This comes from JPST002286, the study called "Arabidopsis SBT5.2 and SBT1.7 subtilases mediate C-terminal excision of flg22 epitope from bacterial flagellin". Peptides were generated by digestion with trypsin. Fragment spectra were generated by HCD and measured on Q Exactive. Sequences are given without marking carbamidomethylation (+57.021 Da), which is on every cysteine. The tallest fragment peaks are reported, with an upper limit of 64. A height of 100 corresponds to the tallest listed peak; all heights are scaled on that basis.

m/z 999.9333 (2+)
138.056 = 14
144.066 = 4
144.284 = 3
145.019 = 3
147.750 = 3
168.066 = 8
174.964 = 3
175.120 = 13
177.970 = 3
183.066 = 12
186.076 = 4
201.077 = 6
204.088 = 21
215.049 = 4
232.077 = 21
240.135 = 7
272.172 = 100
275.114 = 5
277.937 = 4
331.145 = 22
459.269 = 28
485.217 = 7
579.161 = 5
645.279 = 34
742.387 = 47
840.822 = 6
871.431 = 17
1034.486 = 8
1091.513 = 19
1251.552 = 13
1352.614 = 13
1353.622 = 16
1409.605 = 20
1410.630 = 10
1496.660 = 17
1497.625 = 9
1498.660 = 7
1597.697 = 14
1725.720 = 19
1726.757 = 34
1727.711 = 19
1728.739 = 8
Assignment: ACVATSGTCGYEPADGGGLR, confident
Modified residues: only the fixed ones
Explained intensity: 44%
Neutral mass: 1997.852 Da
Order taken from the database: A1-C2, P13-D15, G16-L19
Interpreted peaks: 175.120 (y1), 232.077 (b2), 331.145 (b3), 459.269 (y5), 485.217 (b5-18), 742.387 (y8), 871.431 (y9), 1034.486 (y10), 1091.513 (y11), 1251.552 (y12), 1352.614 (y13), 1353.622 (y13 isotope), 1409.605 (y14), 1496.660 (y15), 1597.697 (y16)